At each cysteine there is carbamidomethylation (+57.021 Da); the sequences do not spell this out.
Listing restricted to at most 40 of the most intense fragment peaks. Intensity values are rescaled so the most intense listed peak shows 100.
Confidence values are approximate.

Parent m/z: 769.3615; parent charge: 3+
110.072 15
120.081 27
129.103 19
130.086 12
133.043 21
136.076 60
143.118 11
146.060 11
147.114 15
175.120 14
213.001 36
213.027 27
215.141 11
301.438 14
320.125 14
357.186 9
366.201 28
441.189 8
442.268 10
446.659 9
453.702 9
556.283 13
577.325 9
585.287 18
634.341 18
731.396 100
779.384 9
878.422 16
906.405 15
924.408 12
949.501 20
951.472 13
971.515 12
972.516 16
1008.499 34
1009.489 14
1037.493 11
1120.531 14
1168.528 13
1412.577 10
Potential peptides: {"LGIYGDM[Oxidation]GTLTCGGYPGTTLDK": "very likely, 90%"}
Theoretical neutral mass: 2305.0606 Da; Mass error: +0.9 ppm; Intensity explained: 58%; Backbone bonds with an ion: 9 of 21; Species: Danio rerio
Peak labels:
mz,ion
147.114,y(1)
577.325,y(5)
634.341,y(6)
731.396,y(7)
366.201,y(7)^2+
951.472,y(9)
1008.499,y(10)
1168.528,y(11)
924.408,b(9)
1037.493,b(10)
129.103,y(1)-18
130.086,y(1)-17
906.405,b(9)-18
1120.531,b(11)-18
143.118,a(2)
215.141,internal-TL
585.287,internal-PGTTLD
133.043,imm C(cam)
136.076,imm Y

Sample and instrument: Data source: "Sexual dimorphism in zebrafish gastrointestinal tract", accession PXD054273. Sample organism: Danio rerio. Sample conditions: material: gastrointestinal tract. Digestion was done with trypsin. Note that the data were acquired on Q Exactive HF with HCD fragmentation.